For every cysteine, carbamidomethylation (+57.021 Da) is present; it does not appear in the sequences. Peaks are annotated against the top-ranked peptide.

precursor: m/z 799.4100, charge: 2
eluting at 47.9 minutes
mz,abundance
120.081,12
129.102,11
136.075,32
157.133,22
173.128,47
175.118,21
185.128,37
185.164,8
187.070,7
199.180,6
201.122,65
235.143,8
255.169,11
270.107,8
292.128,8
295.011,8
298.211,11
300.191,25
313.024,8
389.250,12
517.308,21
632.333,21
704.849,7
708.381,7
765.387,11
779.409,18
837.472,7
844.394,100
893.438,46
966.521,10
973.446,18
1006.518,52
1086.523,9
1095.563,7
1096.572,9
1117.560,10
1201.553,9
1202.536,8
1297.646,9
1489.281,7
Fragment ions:
ion	m/z
y1	175.12
y3	389.25
y4	517.31
y5	632.33
y6	779.41
y7	893.44
y8	1006.52
y10	1297.65
b2	201.12
b3	300.19
y9-NH3	1117.56
a2	173.13
internal-YQ	292.13
Imm-F	120.08
Imm-Y	136.08
Best match: SLVYQLNFDQTLR as its M+1 isotope
Estimated probability: 0.60
Other candidates: SLVYQ[+0.9840]LNFDQTLR [0.30]
The 1 Da shift has two readings: isotope or deamidation.
Protein match: Alpha-1,6-mannosyl-glycoprotein 2-beta-N-acetylglucosaminyltransferase (MGAT2, Q10469) | Taxon: Homo sapiens

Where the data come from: The origin of the sample is Homo sapiens. The enzyme used for digestion was trypsin. Fragmentation: HCD.